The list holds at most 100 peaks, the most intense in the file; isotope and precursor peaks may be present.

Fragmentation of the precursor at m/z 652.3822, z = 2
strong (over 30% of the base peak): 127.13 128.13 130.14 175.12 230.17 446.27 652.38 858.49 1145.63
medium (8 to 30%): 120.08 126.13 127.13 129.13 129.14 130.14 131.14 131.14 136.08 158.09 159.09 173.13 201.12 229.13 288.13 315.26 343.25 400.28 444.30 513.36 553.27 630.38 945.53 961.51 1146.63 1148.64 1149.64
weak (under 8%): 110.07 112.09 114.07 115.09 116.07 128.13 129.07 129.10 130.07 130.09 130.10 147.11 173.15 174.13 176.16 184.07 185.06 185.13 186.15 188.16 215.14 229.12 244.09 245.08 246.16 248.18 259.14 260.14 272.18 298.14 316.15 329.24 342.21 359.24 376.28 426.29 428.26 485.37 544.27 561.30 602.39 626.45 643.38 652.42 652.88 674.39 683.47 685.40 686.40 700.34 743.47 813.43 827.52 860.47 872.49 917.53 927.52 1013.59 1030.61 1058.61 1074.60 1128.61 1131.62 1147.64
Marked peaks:
175.12 y(1)
246.16 y(2)
359.24 y(3)
945.53 b(6)
1058.61 b(7)
158.09 y(1)-NH3
229.13 y(2)-NH3
342.21 y(3)-NH3
927.52 b(6)-H2O
917.53 a(6)
1030.61 a(7)
643.38 precursor-H2O++
652.38 precursor++
112.09 imm R-NH3
136.08 imm Y
230.17 cleaved tag
126.13 tag reporter
127.13 tag reporter
127.13 tag reporter
128.13 tag reporter
128.13 tag reporter
129.13 tag reporter
129.14 tag reporter
130.14 tag reporter
130.14 tag reporter
131.14 tag reporter
131.14 tag reporter
652.88 precursor++ M+1
Peptide call: YTPPK(tmt)ELAR, 25% or (tmt)-TLMEQLLAR, 5% or anything else, 70%

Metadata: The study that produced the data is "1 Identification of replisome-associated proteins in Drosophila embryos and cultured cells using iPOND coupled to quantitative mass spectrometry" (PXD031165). The sample was sourced from Drosophila melanogaster. Sample details: extract: iPOND streptavidin pull-down of EdU-labelled nascent chromatin; multiplexed conditions: EdU pulse and thymidine chase replicates. The digest was prepared with trypsin. Fragmentation technique: HCD.